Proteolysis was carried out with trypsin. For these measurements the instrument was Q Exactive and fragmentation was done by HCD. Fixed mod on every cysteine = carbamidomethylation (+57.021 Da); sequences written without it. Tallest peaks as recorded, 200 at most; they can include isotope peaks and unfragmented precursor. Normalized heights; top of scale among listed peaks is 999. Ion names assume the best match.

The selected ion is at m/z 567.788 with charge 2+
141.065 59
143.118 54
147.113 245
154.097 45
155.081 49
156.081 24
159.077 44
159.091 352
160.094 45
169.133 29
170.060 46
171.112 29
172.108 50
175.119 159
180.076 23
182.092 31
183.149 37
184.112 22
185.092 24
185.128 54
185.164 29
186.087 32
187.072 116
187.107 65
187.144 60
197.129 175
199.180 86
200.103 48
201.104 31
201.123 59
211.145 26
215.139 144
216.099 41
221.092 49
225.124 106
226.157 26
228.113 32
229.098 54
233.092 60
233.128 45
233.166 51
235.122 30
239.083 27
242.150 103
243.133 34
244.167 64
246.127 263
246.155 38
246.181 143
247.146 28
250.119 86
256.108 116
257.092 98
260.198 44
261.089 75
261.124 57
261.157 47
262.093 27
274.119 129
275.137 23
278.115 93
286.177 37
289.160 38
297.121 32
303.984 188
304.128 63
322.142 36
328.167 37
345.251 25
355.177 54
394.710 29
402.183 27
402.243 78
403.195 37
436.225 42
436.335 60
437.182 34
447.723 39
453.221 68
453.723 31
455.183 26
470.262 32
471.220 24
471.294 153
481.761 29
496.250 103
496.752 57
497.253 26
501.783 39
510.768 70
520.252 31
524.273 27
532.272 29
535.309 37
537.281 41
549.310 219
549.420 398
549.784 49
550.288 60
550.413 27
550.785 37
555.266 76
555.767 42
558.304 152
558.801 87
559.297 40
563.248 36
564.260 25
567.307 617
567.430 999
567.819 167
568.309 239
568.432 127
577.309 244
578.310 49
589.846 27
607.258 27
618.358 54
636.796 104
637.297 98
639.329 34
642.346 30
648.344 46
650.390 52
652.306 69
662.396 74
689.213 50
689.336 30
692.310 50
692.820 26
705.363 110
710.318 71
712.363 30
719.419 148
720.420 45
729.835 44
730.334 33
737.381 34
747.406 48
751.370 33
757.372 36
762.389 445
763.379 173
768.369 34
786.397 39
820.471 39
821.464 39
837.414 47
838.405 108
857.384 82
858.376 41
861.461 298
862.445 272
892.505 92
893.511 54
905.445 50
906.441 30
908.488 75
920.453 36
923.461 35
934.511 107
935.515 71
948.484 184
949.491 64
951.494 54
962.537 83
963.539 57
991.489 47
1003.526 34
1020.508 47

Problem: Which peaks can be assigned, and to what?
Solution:
159.09	Imm-W
160.09	Imm-W+i
175.12	y1
186.09	int(GGA)
246.13	a2
246.16	y2
256.11	b2-H2O
274.12	b2
289.16	y5(2+)
355.18	b3-H2O
403.20	int(APFS)
577.31	y5
578.31	y5+i
648.34	y6
705.36	y7
762.39	y8
861.46	y9
948.48	y10
949.49	y10+i

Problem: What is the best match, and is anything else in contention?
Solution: WSVGGAPFSAR - 99%